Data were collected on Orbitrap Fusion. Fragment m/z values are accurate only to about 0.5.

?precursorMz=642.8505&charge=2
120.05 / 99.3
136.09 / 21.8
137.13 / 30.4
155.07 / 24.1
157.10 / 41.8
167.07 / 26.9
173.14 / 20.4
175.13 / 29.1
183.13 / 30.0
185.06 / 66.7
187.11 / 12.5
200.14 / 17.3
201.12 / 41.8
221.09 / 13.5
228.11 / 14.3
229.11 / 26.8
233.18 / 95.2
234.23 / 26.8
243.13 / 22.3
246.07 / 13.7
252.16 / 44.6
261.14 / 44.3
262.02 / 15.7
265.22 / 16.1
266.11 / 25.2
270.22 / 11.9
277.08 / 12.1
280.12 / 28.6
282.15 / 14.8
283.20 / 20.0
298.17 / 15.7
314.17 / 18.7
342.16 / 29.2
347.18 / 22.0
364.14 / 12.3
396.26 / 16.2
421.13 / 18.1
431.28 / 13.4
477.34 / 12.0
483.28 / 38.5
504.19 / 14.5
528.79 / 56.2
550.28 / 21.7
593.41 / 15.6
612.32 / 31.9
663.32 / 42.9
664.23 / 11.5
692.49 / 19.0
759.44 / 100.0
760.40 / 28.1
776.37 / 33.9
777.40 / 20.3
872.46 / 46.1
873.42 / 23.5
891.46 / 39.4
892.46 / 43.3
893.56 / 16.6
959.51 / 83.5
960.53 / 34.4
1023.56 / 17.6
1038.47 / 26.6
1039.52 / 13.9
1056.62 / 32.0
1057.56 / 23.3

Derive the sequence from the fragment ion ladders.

The neutral mass is 1283.686 Da for the 2+ precursor at m/z 642.8505.

y series from the C-terminal end, starting value H2O + H+ (19.018):
y 155.07: +136.05 = an unassigned stretch
y 283.20: +128.13 = K/Q
y 396.26: +113.06 = L/I
y 483.28: +87.02 = S
y 612.32: +129.04 = E
y 759.44: +147.12 = F
y 872.46: +113.02 = L/I
y 959.51: +87.05 = S
y 1056.62: +97.11 = P
Going from the last y ion to the whole peptide (MH+): 228.07 = maybe D + L/I, or E + V, or M + P, or N + N; order not shown

Partial sequence: {228.07}PSLFESL(K/Q){136.05}. L stands for leucine or isoleucine, which have the same mass.

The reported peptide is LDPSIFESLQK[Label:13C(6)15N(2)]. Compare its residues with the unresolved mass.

Gap 228.07 -> LD (228.111)
Gap 136.05 -> K[Label:13C(6)15N(2)] (136.109)
Total: 1283.685 Da calculated, 1283.686 Da from the precursor.

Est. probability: 99%
What each peak is:
* 155.07 = y1+
* 283.20 = y2+
* 396.26 = y3+
* 483.28 = y4+
* 612.32 = y5+
* 759.44 = y6+
* 872.46 = y7+
* 959.51 = y8+
* 1056.62 = y9+
* 528.79 = y9++
* 229.11 = b2+
* 137.13 = y1-H2O+
* 265.22 = y2-H2O+
* 266.11 = y2-NH3+
* 201.12 = a2+
* 298.17 = a3+
* 120.05 = immonium F
* 760.40 = y6+ 13C
* 873.42 = y7+ 13C
* 960.53 = y8+ 13C
* 1057.56 = y9+ 13C